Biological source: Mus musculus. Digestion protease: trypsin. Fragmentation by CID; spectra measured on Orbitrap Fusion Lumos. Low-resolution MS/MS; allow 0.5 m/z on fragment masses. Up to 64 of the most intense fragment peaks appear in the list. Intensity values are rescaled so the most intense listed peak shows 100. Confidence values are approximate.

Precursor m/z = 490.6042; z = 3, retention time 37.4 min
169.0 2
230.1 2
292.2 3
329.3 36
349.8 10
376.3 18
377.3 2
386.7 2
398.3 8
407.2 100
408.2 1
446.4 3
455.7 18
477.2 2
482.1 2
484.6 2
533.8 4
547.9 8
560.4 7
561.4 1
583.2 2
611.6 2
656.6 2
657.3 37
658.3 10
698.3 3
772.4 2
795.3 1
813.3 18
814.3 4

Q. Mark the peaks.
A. 407.2 (b5 2+), 657.3 (y4), 329.3 (y4 2+), 455.7 (b6 2+), 376.3 (y1), 813.3 (b5), 349.8 (b4 2+), 658.3 (y4 13C), 398.3 (b5-H2O 2+), 547.9 (b8 2+), 560.4 (y3), 814.3 (b5 13C), 698.3 (b4), 292.2 (b3 2+), 482.1 (b7-H2O 2+), 583.2 (b3), 772.4 (y5), 377.3 (y1 13C), 386.7 (y5 2+), 561.4 (y3 13C)

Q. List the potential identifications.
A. (+229.16)-TDHDDPALK(+229.16) [99%]

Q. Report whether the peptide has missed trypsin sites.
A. No.

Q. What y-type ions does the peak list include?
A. y1, y3, y4 and y5.